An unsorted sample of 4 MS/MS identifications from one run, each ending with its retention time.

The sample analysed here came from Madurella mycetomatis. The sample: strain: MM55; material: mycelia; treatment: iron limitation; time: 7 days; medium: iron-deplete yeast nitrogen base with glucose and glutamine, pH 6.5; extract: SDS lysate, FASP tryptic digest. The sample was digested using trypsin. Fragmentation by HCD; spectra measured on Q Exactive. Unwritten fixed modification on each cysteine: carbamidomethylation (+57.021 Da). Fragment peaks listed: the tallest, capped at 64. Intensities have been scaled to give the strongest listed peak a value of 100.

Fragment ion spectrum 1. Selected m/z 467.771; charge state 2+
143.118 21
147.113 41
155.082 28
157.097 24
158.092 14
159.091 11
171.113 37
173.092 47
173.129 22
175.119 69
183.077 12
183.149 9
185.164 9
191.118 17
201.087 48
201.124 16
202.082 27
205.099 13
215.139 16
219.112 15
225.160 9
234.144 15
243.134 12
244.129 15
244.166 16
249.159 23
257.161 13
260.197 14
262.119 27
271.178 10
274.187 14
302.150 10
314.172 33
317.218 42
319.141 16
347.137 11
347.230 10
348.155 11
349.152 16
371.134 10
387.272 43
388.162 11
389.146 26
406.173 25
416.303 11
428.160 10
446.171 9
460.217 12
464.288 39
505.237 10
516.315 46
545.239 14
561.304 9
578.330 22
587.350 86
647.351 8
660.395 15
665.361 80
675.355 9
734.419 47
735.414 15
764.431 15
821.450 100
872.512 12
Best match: IGVSNFGIK
Confidence: 0.99
Fragment assignments: 143.12 = a2; 147.11 = y1; 171.11 = b2; 244.13 = internal GVS; 260.20 = y2; 317.22 = y3; 319.14 = internal NFG; 349.15 = internal SNF; 406.17 = internal SNFG; 464.29 = y4; 561.30 = y5-NH3; 578.33 = y5; 647.35 = y6-H2O; 665.36 = y6; 764.43 = y7; 821.45 = y8
Retention time: 39.3 min

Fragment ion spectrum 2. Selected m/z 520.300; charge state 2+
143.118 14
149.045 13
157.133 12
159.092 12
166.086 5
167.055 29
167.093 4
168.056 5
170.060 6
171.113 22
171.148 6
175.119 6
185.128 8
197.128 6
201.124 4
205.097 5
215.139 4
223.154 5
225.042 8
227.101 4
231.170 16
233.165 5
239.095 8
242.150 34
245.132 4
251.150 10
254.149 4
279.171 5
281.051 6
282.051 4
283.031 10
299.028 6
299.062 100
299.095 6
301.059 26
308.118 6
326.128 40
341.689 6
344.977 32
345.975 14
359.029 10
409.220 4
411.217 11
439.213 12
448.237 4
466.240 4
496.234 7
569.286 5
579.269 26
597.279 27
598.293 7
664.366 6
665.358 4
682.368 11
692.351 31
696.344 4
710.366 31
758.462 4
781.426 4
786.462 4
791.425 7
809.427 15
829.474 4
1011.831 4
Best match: MGHLGTIVVL
Confidence: 0.99
Fragment assignments: 231.17 = y2; 308.12 = b3-H2O; 326.13 = b3; 409.22 = internal HLGT; 411.22 = a4; 439.21 = b4; 496.23 = b5; 569.29 = a6; 579.27 = b6-H2O; 597.28 = b6; 682.37 = a7; 692.35 = b7-H2O; 710.37 = b7; 791.43 = b8-H2O; 809.43 = b8
Retention time: 57.1 min

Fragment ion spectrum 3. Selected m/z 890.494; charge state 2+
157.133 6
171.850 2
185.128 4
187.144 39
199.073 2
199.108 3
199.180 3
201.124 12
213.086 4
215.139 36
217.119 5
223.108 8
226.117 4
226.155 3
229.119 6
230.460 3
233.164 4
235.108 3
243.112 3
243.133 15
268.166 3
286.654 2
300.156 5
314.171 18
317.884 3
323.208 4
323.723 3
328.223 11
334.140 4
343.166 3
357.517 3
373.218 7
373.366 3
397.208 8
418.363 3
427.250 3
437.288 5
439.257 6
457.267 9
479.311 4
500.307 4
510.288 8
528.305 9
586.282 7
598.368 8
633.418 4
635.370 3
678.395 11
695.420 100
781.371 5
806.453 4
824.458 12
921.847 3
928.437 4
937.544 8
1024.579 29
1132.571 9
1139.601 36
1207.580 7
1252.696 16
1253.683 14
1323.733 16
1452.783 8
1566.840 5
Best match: TLLEAIDSIEPPKRPT
Confidence: 0.99
Fragment assignments: 157.13 = internal AI-CO; 185.13 = internal AI; 187.14 = a2; 199.11 = y2-H2O; 201.12 = internal SI; 215.14 = b2; 217.12 = y2; 226.16 = internal PK; 229.12 = internal ID; 243.13 = internal LE; 300.16 = internal AID; 314.17 = internal LEA; 323.21 = internal PPK; 328.22 = b3; 373.22 = y3; 439.26 = b4-H2O; 457.27 = b4; 479.31 = internal PPKR; 500.31 = a5; 510.29 = b5-H2O; 528.31 = b5; 598.37 = y5; 678.40 = y6-NH3; 695.42 = y6; 806.45 = y7-H2O; 824.46 = y7; 937.54 = y8; 1024.58 = y9; 1139.60 = y10; 1252.70 = y11; 1323.73 = y12; 1452.78 = y13
Retention time: 55.7 min

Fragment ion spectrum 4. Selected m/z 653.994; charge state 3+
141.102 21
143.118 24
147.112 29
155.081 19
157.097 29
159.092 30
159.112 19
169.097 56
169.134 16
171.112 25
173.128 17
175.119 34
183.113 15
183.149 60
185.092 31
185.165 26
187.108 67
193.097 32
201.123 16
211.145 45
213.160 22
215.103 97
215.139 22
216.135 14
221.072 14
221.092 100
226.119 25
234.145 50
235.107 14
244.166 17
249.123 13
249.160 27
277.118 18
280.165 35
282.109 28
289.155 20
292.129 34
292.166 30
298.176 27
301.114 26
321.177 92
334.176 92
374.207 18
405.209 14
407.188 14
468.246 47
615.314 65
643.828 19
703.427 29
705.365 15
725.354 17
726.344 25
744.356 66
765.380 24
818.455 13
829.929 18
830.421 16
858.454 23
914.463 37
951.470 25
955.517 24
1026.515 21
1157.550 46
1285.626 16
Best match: VDSPLYKDQGIEFFSSK
Confidence: 0.99
Fragment assignments: 147.11 = y1; 187.11 = a2; 215.10 = b2; 216.14 = y2-H2O; 234.15 = y2; 280.17 = internal SPL-H2O; 298.18 = internal SPL; 301.11 = internal DQG; 321.18 = y3; 374.21 = internal PLY; 468.25 = y4; 615.31 = y5; 726.34 = y6-H2O; 744.36 = y6; 829.93 = y14^2; 914.46 = y8; 1157.55 = y10
Retention time: 54.9 min